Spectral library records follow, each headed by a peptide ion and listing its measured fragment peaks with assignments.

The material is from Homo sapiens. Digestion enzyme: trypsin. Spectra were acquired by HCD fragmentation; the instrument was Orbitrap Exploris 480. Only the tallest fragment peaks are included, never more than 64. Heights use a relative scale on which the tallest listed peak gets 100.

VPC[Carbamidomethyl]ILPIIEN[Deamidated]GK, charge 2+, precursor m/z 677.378
BEGIN PEAKS
- (147.0650,14)
- (147.1129,26) (y1)
- (155.0698,30)
- (157.0842,9)
- (159.0914,32)
- (169.1337,34) (a2)
- (173.1284,11)
- (175.0960,12)
- (175.1187,13)
- (177.1126,43)
- (183.1493,10) (LP-CO internal)
- (185.1650,10)
- (191.0908,10)
- (195.1238,11)
- (197.1291,28) (b2)
- (199.0966,14)
- (201.1262,10)
- (204.1348,35) (y2)
- (211.1444,9) (LP internal)
- (216.0983,19)
- (218.1505,20)
- (225.1240,15)
- (226.3700,31)
- (230.0964,9) (PC[Carbamidomethyl]-CO internal)
- (235.1188,9)
- (239.1493,10)
- (242.1507,29)
- (243.1236,10)
- (244.1652,14)
- (246.1268,14) (C[Carbamidomethyl]I-CO internal)
- (258.0908,40) (PC[Carbamidomethyl] internal)
- (274.1220,16) (C[Carbamidomethyl]I internal)
- (284.6759,9)
- (287.1402,9)
- (319.1631,29) (y3)
- (329.1831,15)
- (357.1590,25) (b3)
- (371.1748,46) (PC[Carbamidomethyl]I internal)
- (418.2316,15)
- (448.2041,15) (y4)
- (470.2452,15) (b4)
- (484.2593,32) (PC[Carbamidomethyl]IL internal)
- (531.3204,11)
- (559.2719,12)
- (561.2863,17) (y5)
- (568.3403,12)
- (583.3288,15) (b5)
- (627.8428,64) (y11++)
- (660.3535,11)
- (670.3126,9)
- (753.4065,10)
- (758.4499,11)
- (760.4344,9)
- (771.4267,100) (y7)
- (859.4260,9)
- (883.5262,10)
- (884.5110,50) (y8)
- (916.5131,15)
- (917.5176,19)
- (958.4910,11)
- (997.5961,36) (y9)
- (1157.6266,33) (y10)
- (1229.6583,10)
- (1230.6538,10)
END PEAKS
Confidence: 0.99

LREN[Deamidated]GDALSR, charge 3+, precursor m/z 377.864
BEGIN PEAKS
- (120.0808,8)
- (129.1025,33)
- (130.0865,4)
- (133.0428,7)
- (136.0757,44)
- (143.0813,4)
- (143.1181,32)
- (147.1133,12)
- (157.0608,5)
- (157.1342,9)
- (158.0923,8) (y1-NH3)
- (159.0767,4)
- (171.1129,20)
- (173.1290,9)
- (175.1191,49) (y1)
- (185.1650,55)
- (188.1217,3) (y3++)
- (213.1594,14)
- (226.3556,42)
- (226.3864,10)
- (229.1299,5)
- (235.1448,34)
- (245.1248,4) (y2-NH3)
- (253.1666,6) (b2-NH3)
- (257.6532,4)
- (262.1516,50) (y2)
- (263.1379,9)
- (263.6594,6)
- (272.6649,3)
- (274.1879,7)
- (288.2040,5)
- (294.1803,5)
- (322.1949,7)
- (360.1711,7)
- (369.6972,7)
- (375.2352,36) (y3)
- (392.1724,8)
- (399.2372,4) (b3)
- (412.7195,4)
- (416.2624,14)
- (446.2734,15) (y4)
- (488.2896,8)
- (491.2410,44)
- (512.2344,8)
- (514.2559,8)
- (526.3122,5)
- (527.2958,10)
- (544.3214,100)
- (553.2728,8) (b5-H2O)
- (569.2577,5)
- (571.2866,9) (b5)
- (573.2277,4)
- (582.2711,14)
- (583.2739,42)
- (585.2854,4)
- (590.3086,6)
- (642.3417,8)
- (643.3901,48)
- (653.3110,7)
- (654.3114,41)
- (658.3214,4) (a6)
- (686.3116,28) (b6)
- (745.3674,11)
- (757.3442,11) (b7)
END PEAKS
Confidence: 0.98